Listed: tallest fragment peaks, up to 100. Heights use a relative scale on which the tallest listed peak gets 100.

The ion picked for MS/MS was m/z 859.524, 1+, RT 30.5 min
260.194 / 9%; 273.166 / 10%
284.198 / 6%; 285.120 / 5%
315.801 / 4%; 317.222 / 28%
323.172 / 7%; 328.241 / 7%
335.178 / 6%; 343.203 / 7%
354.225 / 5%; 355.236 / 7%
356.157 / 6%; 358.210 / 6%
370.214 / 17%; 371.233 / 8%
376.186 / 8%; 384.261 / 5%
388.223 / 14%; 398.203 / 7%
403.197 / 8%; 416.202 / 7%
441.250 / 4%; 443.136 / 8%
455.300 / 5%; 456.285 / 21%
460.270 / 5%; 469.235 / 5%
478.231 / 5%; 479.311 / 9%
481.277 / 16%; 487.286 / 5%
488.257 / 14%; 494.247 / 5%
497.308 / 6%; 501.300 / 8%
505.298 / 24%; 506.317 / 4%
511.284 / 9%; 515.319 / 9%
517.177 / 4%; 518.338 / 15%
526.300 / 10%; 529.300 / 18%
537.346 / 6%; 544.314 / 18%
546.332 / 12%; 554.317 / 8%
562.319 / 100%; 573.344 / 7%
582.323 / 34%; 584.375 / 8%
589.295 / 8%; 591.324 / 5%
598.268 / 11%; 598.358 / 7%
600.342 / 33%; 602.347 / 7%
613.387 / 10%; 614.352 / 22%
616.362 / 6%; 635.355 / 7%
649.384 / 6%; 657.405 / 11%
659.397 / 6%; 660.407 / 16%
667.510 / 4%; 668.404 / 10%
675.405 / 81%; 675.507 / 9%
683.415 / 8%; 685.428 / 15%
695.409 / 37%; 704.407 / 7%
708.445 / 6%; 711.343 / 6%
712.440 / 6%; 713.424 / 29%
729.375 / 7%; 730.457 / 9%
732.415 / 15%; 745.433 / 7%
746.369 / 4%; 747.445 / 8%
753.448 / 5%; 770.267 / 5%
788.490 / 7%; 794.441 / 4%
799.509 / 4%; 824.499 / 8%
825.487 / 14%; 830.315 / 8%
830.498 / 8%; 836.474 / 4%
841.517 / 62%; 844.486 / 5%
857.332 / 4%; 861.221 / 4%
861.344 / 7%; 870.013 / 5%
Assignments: 260.194: y2 | 317.222: y3 | 505.298: y5 | 562.319: y6 | 675.405: y7 | 788.490: y8 | 355.236: b4 | 456.285: b5 | 600.342: b7 | 713.424: b8 | 487.286: y5-H2O | 544.314: y6-H2O | 657.405: y7-H2O | 582.323: b7-H2O | 695.409: b8-H2O | 685.428: a8 | 841.517: precursor-H2O | 284.198: LLG internal
Candidate: ALLGTSGLK
Confidence in the match: 0.99
Calculated monoisotopic mass: 858.5175 Da | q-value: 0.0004 | From protein: Death-associated protein kinase 3 (DAPK3, O43293) | Protein's organism: Homo sapiens

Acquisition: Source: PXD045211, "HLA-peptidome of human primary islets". In terms of species, the sample is from Homo sapiens. The analysis was done without digesting the sample with a protease. Spectrometer: timsTOF SCP.